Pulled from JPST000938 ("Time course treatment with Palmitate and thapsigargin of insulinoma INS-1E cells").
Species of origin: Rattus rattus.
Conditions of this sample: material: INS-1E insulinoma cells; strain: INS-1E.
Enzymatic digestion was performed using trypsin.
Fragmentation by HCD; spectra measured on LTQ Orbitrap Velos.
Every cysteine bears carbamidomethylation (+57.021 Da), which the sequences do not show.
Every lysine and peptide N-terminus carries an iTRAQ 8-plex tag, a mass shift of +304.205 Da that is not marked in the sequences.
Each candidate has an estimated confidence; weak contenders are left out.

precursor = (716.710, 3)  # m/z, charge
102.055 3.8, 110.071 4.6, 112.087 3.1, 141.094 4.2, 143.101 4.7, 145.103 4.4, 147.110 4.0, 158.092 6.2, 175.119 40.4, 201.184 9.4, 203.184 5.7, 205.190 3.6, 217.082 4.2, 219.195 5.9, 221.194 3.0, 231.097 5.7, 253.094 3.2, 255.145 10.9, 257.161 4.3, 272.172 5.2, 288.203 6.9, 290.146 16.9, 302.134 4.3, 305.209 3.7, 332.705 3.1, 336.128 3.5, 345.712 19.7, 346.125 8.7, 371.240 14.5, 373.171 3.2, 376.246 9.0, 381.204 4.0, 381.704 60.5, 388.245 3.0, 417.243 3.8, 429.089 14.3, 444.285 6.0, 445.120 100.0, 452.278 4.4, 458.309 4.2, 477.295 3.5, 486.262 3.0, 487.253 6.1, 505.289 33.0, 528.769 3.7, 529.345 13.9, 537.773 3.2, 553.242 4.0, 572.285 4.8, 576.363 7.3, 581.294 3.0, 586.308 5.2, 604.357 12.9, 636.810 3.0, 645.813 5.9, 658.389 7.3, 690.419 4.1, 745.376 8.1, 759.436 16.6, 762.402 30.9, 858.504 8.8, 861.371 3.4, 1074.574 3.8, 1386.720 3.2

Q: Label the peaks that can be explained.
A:
  175.119 y1 +R
  458.309 y4 +ALV
  529.345 y5 +A
  658.389 y6 +E
  759.436 y7 +T
  858.504 y8 +V
  1386.720 y14
  762.402 b4
  381.704 b4 2+
  487.253 b7 2+ +PGG
  537.773 b8 2+ +T
  581.294 b9 2+ +S
  645.813 b10 2+ +E
  158.092 y1-NH3
  257.161 y2-NH3
  745.376 b4-NH3
  528.769 b8-H2O 2+
  572.285 b9-H2O 2+
  636.810 b10-H2O 2+
  1074.574 precursor 2+
  302.134 int. TEA
  373.171 int. TEAA
  102.055 immonium E
  112.087 immonium R-NH3
  305.209 cleaved tag

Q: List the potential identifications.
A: {"REGDPGGTSEVTEAALVR": "secure"}

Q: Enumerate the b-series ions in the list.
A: b4, b7, b8, b9 and b10.